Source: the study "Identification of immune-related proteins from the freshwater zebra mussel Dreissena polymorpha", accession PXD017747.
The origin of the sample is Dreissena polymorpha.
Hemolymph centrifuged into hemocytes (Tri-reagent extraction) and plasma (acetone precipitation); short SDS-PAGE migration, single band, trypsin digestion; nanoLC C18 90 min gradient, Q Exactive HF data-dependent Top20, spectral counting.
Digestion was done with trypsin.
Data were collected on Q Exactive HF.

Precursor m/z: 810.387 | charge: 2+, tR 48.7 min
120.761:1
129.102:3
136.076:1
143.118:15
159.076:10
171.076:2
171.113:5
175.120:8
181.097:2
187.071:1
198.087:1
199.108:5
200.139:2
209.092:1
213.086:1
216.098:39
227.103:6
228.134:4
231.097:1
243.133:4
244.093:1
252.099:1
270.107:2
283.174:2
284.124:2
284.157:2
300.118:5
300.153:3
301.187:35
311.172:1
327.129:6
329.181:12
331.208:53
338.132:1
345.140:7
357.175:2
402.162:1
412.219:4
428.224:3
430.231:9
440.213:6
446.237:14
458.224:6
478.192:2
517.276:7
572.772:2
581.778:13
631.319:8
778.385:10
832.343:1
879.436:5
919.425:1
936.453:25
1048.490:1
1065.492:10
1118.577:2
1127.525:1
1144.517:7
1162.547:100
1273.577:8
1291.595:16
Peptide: AKEELNEM[Oxidation]NVK[Formyl]DR
Certainty: very low
Observed mass: 1618.759 Da
Fragment matches:
120.761:1 ?
129.102:3 ?
136.076:1 ?
143.118:15 ?
159.076:10 ?
171.076:2 ?
171.113:5 ?
175.120:8 y1
181.097:2 ?
187.071:1 ?
198.087:1 ?
199.108:5 ?
200.139:2 b2
209.092:1 ?
213.086:1 ?
216.098:39 int NE-CO
227.103:6 ?
228.134:4 int LN
231.097:1 ?
243.133:4 int EL
244.093:1 int NE
252.099:1 ?
270.107:2 ?
283.174:2 ?
284.124:2 ?
284.157:2 ?
300.118:5 ?
300.153:3 ?
301.187:35 a3
311.172:1 b3-H2O
327.129:6 ?
329.181:12 b3
331.208:53 ?
338.132:1 ?
345.140:7 ?
357.175:2 int ELN
402.162:1 ?
412.219:4 ?
428.224:3 y3-H2O
430.231:9 a4
440.213:6 b4-H2O
446.237:14 y3
458.224:6 b4
478.192:2 ?
517.276:7 ?
572.772:2 y9-H2O++
581.778:13 y9++
631.319:8 ?
778.385:10 parent-CH4SO++
832.343:1 ?
879.436:5 ?
919.425:1 ?
936.453:25 ?
1048.490:1 ?
1065.492:10 ?
1118.577:2 ?
1127.525:1 ?
1144.517:7 ?
1162.547:100 y9
1273.577:8 y10-H2O
1291.595:16 y10